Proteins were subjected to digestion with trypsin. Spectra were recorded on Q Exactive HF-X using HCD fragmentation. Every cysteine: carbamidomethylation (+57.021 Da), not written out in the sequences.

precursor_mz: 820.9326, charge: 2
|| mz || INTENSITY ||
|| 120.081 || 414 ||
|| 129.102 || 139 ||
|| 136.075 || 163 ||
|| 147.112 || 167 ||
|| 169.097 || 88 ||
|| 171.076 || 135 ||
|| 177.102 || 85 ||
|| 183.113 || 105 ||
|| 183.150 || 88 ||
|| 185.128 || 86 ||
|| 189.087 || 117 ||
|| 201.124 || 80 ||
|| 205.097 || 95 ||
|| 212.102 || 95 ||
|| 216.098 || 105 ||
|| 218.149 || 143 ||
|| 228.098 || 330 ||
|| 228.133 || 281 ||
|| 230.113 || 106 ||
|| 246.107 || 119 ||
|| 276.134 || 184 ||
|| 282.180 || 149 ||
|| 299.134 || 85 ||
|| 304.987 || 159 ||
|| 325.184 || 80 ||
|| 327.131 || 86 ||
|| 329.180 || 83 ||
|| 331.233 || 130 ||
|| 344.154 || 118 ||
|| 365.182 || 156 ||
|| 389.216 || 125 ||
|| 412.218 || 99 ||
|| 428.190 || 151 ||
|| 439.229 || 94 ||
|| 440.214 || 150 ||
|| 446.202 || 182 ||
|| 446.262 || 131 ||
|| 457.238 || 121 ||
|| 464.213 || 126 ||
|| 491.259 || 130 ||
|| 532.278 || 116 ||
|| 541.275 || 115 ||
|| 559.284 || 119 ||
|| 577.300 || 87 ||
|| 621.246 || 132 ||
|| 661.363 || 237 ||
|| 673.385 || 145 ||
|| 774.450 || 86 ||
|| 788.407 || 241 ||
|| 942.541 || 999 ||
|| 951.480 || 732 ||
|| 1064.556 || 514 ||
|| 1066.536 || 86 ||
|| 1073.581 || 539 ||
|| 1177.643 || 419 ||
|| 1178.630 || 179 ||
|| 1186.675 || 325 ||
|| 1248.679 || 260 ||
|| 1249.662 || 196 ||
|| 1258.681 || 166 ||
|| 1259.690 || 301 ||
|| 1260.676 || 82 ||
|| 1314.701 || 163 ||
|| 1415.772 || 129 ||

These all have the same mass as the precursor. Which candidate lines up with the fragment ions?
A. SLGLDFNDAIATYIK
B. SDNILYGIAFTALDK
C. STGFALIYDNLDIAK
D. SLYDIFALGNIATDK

Best fit: C
Counting the matched b and y ions gives 2 for A, 2 for B, 14 for C and 3 for D.

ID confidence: 99%
Assignments:
y1 +K 147.112
y2 +A 218.149
y3 +I 331.233
y4 +D 446.262
y6 +NL 673.385
y7 +D 788.407
y8 +Y 951.480
y9 +I 1064.556
y10 +L 1177.643
y11 +A 1248.679
b2 +ST 189.087
b3 +G 246.107
b5 +FA 464.213
b6 +L 577.300
y1-H2O 129.102
y2-NH3 201.124
b2-H2O 171.076
b3-H2O 228.098
b5-H2O 446.202
b6-H2O 559.284
int. GF-CO 177.102
int. AL 185.128
int. GF 205.097
int. NL 228.133
int. GFA 276.134
int. GFAL 389.216
Imm-F 120.081
Imm-Y 136.075